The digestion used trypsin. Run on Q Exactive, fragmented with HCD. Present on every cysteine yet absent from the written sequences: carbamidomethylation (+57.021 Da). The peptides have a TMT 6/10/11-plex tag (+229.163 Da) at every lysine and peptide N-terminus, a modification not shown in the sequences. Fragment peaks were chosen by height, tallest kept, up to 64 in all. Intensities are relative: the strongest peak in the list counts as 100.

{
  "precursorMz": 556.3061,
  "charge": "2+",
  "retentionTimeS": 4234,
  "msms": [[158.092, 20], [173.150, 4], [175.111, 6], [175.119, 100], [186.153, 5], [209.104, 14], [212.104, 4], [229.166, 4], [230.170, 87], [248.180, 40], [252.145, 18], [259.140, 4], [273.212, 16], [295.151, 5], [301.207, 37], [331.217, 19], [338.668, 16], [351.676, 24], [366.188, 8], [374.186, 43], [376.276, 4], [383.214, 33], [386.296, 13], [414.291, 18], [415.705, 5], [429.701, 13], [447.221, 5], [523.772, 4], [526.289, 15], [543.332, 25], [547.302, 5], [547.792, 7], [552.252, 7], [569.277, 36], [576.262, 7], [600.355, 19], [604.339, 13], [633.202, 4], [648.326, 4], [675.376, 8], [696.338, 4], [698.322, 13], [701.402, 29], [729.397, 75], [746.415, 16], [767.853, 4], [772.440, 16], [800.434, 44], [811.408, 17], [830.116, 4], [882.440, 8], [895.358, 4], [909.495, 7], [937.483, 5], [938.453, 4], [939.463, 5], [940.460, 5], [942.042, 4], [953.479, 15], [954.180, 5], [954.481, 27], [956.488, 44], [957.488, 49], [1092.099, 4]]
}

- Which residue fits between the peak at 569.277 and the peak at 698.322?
  Subtraction gives 129.045, which matches the residue mass of glutamate (E) (129.043).

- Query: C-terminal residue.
  Arginine, i.e. R.

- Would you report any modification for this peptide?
  No modifications to list.

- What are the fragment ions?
  158.092 [y1-17], 175.119 [y1], 209.104 [int. AH], 230.170 [tag ion], 273.212 [a1], 295.151 [y2-17], 301.207 [b1], 366.188 [y3-17], 383.214 [y3], 386.296 [a2], 414.291 [b2], 543.332 [b3], 547.302 [prec-18^2+], 547.792 [prec-17^2+], 552.252 [y5-17], 569.277 [y5], 600.355 [b4], 698.322 [y6], 701.402 [a5], 729.397 [b5], 772.440 [a6], 800.434 [b6], 811.408 [y7]

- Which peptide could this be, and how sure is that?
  {"ALEGEAHR": "99%"}

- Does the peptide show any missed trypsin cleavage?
  Zero.